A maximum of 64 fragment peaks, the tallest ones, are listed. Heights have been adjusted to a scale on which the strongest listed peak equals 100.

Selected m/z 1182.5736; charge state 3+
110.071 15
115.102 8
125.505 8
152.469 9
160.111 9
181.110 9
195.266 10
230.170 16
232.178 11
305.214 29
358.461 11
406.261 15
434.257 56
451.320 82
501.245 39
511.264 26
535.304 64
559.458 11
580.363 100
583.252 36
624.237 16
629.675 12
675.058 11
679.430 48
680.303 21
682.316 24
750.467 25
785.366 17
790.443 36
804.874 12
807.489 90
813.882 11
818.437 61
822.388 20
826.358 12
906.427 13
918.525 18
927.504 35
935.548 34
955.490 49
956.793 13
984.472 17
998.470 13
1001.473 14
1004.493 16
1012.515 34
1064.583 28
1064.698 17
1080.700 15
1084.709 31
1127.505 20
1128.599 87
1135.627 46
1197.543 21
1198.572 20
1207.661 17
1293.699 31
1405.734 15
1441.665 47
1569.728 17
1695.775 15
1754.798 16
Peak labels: y1 +K(+304.21) 451.320 | y2 +E 580.363 | y3 +V 679.430 | y4 +A 750.467 | y5 +G 807.489 | y6 +Q 935.548 | y7 +E 1064.583 | y8 +A 1135.627 | y10 +SA 1293.699 | b1 +(+304.21)-E 434.257 | b2 +T 535.304 | b4 +PW 818.437 | b5 +H 955.490 | b6 +G 1012.515 | b8 +Q(+0.98)G 1198.572 | b10 +QD 1441.665 | b11 +Q 1569.728 | b11^2 785.366 | b12^2 +G 813.882 | b13 +Q 1754.798 | y6-17 918.525 | b12-18^2 804.874 | a1 406.261 | a4 790.443 | a5 927.504 | immonium H 110.071 | whole tag 305.214
Assignment: (+304.21)-ETPWHGQ(+0.98)GQDQGQGPSQESAAEQGAVEK(+304.21), probability 70%; alternatively (+304.21)-ETPWHGQGQ(+0.98)DQGQGPSQESAAEQGAVEK(+304.21), probability 25%
Protein's organism: Mus musculus | Measured neutral mass: 3544.699 Da

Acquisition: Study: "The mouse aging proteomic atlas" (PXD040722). The sample was sourced from Mus musculus. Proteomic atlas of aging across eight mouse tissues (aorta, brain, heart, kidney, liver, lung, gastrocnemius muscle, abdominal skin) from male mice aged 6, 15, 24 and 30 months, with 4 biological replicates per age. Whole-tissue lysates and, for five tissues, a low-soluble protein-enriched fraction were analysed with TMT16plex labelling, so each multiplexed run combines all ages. Experimental condition: strain: C57BL/6J; genotype: wild type; mixed in run: ages 6, 15, 24 and 30 months. Digestion of the proteins employed trypsin. These spectra were measured on Orbitrap Fusion Lumos.